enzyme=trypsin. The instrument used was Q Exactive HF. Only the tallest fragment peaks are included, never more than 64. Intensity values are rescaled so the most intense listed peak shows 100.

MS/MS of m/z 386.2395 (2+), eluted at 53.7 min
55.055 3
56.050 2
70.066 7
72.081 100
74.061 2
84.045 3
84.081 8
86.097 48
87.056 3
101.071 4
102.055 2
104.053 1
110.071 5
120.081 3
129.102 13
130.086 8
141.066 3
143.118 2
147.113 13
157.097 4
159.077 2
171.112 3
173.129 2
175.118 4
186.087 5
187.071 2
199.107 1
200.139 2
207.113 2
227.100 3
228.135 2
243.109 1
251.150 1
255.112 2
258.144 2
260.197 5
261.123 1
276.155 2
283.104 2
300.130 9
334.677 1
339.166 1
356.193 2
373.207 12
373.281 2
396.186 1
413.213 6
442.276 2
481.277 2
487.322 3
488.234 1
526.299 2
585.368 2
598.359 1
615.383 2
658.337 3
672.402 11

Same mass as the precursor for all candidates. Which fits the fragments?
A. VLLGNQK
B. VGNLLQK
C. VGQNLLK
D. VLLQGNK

C = VGQNLLK. The b and y ions that match come to 2 for A, 4 for B, 7 for C and 2 for D.

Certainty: 99%
Identified fragments: y1 (147.11), y2 (260.20), y3 (373.28), y4 (487.32), y5 (615.38), y6 (672.40), b2 (157.10), y1-NH3 (130.09), y5-NH3 (598.36), a2 (129.10), int. GQ (186.09), int. NL-CO (200.14), int. NL (228.14), int. QN (243.11), int. GQN (300.13), int. QNL (356.19), int. GQNL (413.21), imm V (72.08), imm Q-NH3 (84.05), imm K-NH3 (84.08), imm L/I (86.10), imm N (87.06), imm Q (101.07)